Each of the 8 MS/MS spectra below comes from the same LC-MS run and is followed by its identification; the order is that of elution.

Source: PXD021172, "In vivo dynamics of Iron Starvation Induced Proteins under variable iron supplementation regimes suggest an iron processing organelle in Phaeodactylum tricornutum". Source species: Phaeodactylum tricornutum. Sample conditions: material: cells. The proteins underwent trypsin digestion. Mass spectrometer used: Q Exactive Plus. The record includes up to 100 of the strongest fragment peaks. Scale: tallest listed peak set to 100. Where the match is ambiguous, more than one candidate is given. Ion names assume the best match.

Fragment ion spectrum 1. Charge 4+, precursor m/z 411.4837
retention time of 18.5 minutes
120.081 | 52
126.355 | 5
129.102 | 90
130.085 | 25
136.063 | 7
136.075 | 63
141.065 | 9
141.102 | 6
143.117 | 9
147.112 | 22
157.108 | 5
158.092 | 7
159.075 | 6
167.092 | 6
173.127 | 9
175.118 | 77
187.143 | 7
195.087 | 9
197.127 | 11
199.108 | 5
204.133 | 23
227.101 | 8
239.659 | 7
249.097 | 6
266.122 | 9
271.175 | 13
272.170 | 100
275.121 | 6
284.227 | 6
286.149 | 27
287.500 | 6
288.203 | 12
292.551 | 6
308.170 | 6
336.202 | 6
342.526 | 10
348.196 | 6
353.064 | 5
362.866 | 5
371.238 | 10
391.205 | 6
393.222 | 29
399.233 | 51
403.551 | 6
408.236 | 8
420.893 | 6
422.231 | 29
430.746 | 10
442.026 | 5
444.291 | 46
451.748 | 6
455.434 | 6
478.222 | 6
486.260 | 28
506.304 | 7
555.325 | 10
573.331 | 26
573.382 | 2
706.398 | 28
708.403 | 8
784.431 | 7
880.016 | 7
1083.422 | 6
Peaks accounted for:
175.118: y1+ +R
288.203: y2+ +I
444.291: y4+ +GV
573.331: y5+ +E
286.149: b2+ +RE
399.233: b3+ +I
706.398: b6+ +IGH
422.231: b7++ +H
486.260: b8++ +Q
157.108: y1-H2O+
158.092: y1-NH3+
271.175: y2-NH3+
555.325: y5-H2O+
371.238: a3+
308.170: internal IGH
Potential peptides:
* REIIGHHQVEGVIR (confidence 99%)
Share of listed intensity explained: 36%

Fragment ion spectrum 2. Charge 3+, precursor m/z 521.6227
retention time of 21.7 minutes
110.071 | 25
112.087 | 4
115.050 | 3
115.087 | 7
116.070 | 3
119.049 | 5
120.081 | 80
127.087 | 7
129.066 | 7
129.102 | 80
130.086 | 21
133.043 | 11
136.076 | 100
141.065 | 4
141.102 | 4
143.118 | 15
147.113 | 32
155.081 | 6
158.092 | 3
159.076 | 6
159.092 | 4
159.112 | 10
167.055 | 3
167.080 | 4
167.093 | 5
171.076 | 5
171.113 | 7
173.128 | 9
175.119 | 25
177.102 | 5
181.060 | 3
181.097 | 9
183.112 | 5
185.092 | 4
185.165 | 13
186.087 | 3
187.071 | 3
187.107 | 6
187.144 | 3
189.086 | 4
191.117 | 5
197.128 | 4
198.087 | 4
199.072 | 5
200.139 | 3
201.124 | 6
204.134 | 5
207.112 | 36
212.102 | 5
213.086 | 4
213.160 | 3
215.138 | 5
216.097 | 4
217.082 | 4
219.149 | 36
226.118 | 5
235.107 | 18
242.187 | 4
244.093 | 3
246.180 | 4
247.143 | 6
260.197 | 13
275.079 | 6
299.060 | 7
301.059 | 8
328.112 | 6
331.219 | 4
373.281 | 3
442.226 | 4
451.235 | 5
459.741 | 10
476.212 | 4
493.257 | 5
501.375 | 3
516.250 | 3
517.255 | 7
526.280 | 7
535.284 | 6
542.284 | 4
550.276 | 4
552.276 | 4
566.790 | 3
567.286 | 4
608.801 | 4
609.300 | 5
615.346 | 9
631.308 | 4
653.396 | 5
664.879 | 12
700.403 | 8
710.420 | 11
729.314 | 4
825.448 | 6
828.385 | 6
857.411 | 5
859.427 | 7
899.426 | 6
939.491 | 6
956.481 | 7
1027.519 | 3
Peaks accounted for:
147.113: y1+ +K
260.197: y2+ +L
373.281: y3+ +I
187.144: y3++
501.375: y4+ +K
615.346: y11++
664.879: y12++ +V
700.403: y13++ +A
235.107: b2+ +YA
129.102: y1-H2O+
130.086: y1-NH3+
242.187: y2-H2O+
516.250: b5-H2O+
207.112: a2+
112.087: immonium R-NH3
136.076: immonium Y
Potential peptides:
* YAVAERAEGDKILK (confidence 99%)
Share of listed intensity explained: 37%

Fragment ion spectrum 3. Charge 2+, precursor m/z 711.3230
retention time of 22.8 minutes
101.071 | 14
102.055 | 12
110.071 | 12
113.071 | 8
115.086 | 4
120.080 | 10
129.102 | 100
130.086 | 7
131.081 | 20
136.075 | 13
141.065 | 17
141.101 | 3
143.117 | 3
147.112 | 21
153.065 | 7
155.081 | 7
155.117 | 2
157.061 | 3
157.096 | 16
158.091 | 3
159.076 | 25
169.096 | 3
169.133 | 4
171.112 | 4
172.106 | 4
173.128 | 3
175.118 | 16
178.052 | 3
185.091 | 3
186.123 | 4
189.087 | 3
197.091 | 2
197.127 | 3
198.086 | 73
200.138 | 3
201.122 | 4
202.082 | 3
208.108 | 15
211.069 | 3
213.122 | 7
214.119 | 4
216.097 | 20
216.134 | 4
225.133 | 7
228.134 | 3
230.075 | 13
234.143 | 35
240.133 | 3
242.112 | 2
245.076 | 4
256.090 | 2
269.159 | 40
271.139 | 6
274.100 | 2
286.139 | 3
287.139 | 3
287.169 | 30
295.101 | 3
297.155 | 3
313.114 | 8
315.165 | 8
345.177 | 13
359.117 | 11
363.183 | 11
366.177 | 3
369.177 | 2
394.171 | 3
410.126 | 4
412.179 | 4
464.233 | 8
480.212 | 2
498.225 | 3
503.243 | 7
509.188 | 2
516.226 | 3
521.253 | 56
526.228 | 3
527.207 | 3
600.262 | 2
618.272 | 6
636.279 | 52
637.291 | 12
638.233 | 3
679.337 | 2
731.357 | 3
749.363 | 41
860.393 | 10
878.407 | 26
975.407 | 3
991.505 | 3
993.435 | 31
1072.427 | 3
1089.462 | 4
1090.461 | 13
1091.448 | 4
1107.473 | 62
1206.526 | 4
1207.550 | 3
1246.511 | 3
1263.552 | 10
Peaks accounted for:
147.112: y1+ +K
234.143: y2+ +S
363.183: y3+ +E
464.233: y4+ +T
521.253: y5+ +G
636.279: y6+ +D
749.363: y7+ +L
878.407: y8+ +E
993.435: y9+ +D
1107.473: y10+ +N
1263.552: y12+ +GV
159.076: b2+ +GT
216.097: b3+ +G
315.165: b4+ +V
129.102: y1-H2O+
130.086: y1-NH3+
216.134: y2-H2O+
345.177: y3-H2O+
503.243: y5-H2O+
618.272: y6-H2O+
731.357: y7-H2O+
366.177: y7-H2O++
860.393: y8-H2O+
1089.462: y10-H2O+
141.065: b2-H2O+
198.086: b3-H2O+
297.155: b4-H2O+
412.179: b5-NH3+
526.228: b6-H2O+
527.207: b6-NH3+
131.081: a2+
287.169: a4+
157.096: internal GV
186.123: internal VN-CO
202.082: internal ND-CO
214.119: internal VN
230.075: internal ND
245.076: internal DE
256.090: internal DGT-H2O
271.139: internal GVN
274.100: internal DGT
286.139: internal LDG
359.117: internal NDE
102.055: immonium E
Potential peptides:
* GTGVNDELDGTESK (confidence 99%)
Share of listed intensity explained: 72%

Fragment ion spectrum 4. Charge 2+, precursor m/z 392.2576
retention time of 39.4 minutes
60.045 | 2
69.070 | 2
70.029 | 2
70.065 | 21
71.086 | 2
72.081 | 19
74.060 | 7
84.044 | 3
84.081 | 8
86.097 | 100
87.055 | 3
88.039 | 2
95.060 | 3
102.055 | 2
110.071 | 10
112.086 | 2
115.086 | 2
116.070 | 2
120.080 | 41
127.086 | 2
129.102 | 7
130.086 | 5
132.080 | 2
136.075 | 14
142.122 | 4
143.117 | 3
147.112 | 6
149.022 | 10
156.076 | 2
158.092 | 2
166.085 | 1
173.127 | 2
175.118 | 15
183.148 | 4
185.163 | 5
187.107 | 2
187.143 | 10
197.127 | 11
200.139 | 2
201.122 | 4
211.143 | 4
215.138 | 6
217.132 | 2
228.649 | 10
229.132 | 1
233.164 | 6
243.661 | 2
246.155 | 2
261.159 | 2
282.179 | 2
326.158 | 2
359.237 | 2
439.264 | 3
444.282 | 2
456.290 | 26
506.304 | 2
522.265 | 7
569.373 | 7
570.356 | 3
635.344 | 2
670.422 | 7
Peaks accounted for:
175.118: y1+ +R
246.155: y2+ +A
359.237: y3+ +I
456.290: y4+ +P
228.649: y4++
569.373: y5+ +L
670.422: y6+ +T
215.138: b2+ +IT
158.092: y1-NH3+
439.264: y4-NH3+
197.127: b2-H2O+
187.143: a2+
183.148: internal LP-CO
211.143: internal LP
282.179: internal PIA
70.065: immonium P
74.060: immonium T
86.097: immonium L/I
112.086: immonium R-NH3
Potential peptides:
* ITLPIAR (confidence 99%)
Share of listed intensity explained: 54%

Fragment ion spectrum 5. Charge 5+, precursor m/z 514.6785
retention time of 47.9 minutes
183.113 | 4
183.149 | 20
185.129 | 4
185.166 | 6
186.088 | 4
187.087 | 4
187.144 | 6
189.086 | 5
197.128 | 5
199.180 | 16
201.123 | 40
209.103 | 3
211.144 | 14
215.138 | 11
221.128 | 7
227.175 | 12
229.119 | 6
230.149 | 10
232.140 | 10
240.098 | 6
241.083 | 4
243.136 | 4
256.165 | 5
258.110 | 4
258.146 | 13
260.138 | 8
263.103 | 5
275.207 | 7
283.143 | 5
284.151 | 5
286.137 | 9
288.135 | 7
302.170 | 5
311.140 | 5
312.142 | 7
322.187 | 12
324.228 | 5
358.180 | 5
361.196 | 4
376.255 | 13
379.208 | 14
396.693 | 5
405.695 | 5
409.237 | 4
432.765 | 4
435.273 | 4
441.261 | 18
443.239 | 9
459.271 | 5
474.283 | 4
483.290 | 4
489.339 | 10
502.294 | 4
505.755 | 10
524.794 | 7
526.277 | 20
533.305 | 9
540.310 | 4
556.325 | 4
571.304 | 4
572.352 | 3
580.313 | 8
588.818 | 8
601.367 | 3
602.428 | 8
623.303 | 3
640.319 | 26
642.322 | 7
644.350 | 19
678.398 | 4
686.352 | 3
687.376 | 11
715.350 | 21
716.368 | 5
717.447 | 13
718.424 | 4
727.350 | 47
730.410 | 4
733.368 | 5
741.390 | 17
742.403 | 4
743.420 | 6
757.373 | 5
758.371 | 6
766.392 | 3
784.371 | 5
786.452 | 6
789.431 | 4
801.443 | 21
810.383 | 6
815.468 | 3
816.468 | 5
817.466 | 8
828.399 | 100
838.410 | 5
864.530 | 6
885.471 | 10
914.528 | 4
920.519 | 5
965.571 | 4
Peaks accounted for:
275.207: y2+ +KK
376.255: y3+ +T
489.339: y4+ +L
602.428: y5+ +L
717.447: y6+ +D
864.530: y7+ +F
432.765: y7++
965.571: y8+ +T
483.290: y8++
540.310: y9++ +N
185.129: b2+ +IA
322.187: b3+ +H
435.273: b4+ +L
678.398: b6+ +KD
920.519: b8+ +LE
524.794: b9++ +Q
588.818: b10++ +Q
474.283: y8-H2O++
580.313: b10-NH3++
644.350: b11-H2O++
Potential peptides:
* IAHLKDLEQQEANNTFDLLTKK (confidence 99%)
Share of listed intensity explained: 17%
Probably mixed in: SLTSNFFGR, 2+, precursor 514.76. Ions: b2+ 201.123, y2+ 232.140, b3+ 302.170, y3+ 379.208, y4+ 526.277, y5+ 640.319, y6+ 727.350, y7+ 828.399

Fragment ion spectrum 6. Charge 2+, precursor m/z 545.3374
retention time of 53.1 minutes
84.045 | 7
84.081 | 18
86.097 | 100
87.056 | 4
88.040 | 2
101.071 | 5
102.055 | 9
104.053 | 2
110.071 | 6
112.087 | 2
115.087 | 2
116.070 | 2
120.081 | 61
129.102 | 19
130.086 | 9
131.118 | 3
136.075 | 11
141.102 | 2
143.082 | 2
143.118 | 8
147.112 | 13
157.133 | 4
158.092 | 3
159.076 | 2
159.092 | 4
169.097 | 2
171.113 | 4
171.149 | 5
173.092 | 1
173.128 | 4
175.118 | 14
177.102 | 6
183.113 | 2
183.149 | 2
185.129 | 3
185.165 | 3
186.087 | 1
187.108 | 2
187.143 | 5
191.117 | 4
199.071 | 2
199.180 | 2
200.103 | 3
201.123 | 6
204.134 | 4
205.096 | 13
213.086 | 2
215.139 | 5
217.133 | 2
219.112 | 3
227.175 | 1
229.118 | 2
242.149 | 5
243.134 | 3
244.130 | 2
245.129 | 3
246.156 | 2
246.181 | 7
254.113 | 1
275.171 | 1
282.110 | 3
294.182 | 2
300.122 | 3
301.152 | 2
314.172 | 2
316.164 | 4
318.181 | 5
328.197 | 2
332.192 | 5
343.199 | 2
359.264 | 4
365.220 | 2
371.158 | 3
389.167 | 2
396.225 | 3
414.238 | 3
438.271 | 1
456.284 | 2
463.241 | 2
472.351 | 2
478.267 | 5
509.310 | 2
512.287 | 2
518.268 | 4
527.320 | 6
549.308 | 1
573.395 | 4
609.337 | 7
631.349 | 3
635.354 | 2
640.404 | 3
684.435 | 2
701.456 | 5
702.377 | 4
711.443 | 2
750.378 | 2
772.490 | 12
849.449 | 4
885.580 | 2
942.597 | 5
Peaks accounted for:
147.112: y1+ +K
246.181: y2+ +V
359.264: y3+ +I
472.351: y4+ +L
573.395: y5+ +T
701.456: y6+ +Q
772.490: y7+ +A
885.580: y8+ +L
942.597: y9+ +G
205.096: b2+ +FG
318.181: b3+ +L
129.102: y1-H2O+
130.086: y1-NH3+
684.435: y6-NH3+
177.102: a2+
143.118: internal GL-CO
157.133: internal LA-CO
171.113: internal GL
185.129: internal LA
187.143: internal TL-CO
199.180: internal LI-CO
200.103: internal AQ
215.139: internal TL
227.175: internal LI
242.149: internal GLA
301.152: internal AQT
343.199: internal QTL
456.284: internal QTLI
84.045: immonium Q-NH3
84.081: immonium K-NH3
86.097: immonium L/I
101.071: immonium Q
120.081: immonium F
Potential peptides:
* FGLAQTLIVK (confidence 99%)
Share of listed intensity explained: 62%

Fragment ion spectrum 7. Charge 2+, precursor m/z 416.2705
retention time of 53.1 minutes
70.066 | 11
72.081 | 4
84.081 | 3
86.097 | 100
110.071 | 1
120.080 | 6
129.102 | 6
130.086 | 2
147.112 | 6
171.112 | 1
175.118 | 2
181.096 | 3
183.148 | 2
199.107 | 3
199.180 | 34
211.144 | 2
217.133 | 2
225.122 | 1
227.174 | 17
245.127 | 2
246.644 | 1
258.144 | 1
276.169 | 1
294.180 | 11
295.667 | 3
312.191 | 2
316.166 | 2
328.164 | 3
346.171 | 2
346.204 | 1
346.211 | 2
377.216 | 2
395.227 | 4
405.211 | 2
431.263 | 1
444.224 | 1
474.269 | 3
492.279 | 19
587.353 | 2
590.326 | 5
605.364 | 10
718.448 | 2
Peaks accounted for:
147.112: y1+ +K
294.180: y2+ +F
395.227: y3+ +T
492.279: y4+ +P
246.644: y4++
605.364: y5+ +L
718.448: y6+ +L
227.174: b2+ +LL
129.102: y1-H2O+
130.086: y1-NH3+
276.169: y2-H2O+
377.216: y3-H2O+
474.269: y4-H2O+
587.353: y5-H2O+
199.180: a2+
171.112: internal PT-CO
181.096: internal PT-H2O
183.148: internal LP-CO
199.107: internal PT
211.144: internal LP
312.191: internal LPT
70.066: immonium P
84.081: immonium K-NH3
86.097: immonium L/I
120.080: immonium F
Potential peptides:
* LLLPTFK (confidence 99%)
Share of listed intensity explained: 88%

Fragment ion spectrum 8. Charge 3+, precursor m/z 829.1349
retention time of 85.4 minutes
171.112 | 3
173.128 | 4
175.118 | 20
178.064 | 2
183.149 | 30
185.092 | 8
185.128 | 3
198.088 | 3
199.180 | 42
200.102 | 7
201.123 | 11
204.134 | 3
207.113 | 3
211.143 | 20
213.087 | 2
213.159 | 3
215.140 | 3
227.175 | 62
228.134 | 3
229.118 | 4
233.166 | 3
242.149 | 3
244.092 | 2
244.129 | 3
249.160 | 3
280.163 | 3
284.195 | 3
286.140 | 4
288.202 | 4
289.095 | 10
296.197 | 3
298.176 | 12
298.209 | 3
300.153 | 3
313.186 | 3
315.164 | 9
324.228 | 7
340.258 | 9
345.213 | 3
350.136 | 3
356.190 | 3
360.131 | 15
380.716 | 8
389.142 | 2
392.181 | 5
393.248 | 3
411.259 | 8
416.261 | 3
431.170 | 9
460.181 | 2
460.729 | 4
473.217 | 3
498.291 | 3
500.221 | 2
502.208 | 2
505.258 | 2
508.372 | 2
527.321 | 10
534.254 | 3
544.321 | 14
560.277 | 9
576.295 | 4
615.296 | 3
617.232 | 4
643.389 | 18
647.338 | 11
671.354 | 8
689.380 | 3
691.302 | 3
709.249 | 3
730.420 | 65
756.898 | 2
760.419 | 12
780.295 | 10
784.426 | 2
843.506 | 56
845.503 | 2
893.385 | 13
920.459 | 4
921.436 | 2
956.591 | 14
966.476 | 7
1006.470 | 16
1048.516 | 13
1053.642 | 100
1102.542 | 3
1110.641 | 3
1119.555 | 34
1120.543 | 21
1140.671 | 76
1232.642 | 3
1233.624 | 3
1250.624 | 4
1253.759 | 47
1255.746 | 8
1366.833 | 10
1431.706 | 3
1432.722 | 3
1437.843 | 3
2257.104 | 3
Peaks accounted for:
175.118: y1+ +R
288.202: y2+ +L
416.261: y3+ +Q
544.321: y4+ +Q
643.389: y5+ +V
730.420: y6+ +S
843.506: y7+ +L
956.591: y8+ +I
1053.642: y9+ +P
527.321: y9++
1140.671: y10+ +S
1253.759: y11+ +I
1366.833: y12+ +I
227.175: b2+ +IL
340.258: b3+ +I
689.380: b6+ +YDA
760.419: b7+ +A
920.459: b8+ +C[+57.0215]
1048.516: b9+ +Q
1119.555: b10+ +A
1232.642: b11+ +I
1432.722: b13+ +IS
1102.542: b10-NH3+
199.180: a2+
173.128: internal IS-CO
183.149: internal PI-CO
185.092: internal SP
185.128: internal AI
200.102: internal QA
201.123: internal IS
211.143: internal PI
228.134: internal VQ
242.149: internal QL
280.163: internal ISP-H2O
289.095: internal C[+57.0215]Q
298.176: internal ISP
313.186: internal QAI
315.164: internal SVQ
324.228: internal PIL
350.136: internal YDA
356.190: internal VQQ
360.131: internal AC[+57.0215]Q
392.181: internal IYD
411.259: internal IISP
431.170: internal AAC[+57.0215]Q
473.217: internal C[+57.0215]QAI
Potential peptides:
* ILIYDAAC[+57.0215]QAIISPILSVQQLR (confidence 99%)
Share of listed intensity explained: 77%